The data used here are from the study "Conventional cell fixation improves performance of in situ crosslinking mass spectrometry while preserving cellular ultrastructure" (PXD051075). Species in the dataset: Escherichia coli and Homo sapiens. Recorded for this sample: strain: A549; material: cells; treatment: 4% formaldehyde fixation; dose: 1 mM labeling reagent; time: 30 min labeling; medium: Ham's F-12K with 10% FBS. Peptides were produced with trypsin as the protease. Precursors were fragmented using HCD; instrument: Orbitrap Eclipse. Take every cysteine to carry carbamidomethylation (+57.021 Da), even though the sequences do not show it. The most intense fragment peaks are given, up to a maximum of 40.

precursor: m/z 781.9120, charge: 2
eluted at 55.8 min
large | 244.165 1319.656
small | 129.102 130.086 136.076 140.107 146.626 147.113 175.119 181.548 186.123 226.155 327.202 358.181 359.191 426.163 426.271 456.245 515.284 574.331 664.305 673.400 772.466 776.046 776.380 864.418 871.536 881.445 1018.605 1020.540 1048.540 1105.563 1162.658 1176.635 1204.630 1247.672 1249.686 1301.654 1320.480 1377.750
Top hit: SQRYESLK[Propionyl]GVDPK (90%)
Calculated mass: 1561.8100 Da
Precursor mass error: -0.4 ppm
Explained intensity: 78%
Bonds covered: 7 of 12
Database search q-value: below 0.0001
Taxon: Homo sapiens
Observed mass: 1561.809 Da
Annotation: y1-H2O 129.102, y1-NH3 130.086, immonium Y 136.076, y1 147.113, y2-H2O 226.155, y2 244.165, y3 359.191, internal-K[Propionyl]GVD 456.245, y5 515.284, b5 664.305, b7 864.418, a8 1020.540, b8 1048.540, b9 1105.563, a10 1176.635, b10 1204.630, b11-H2O 1301.654, b11 1319.656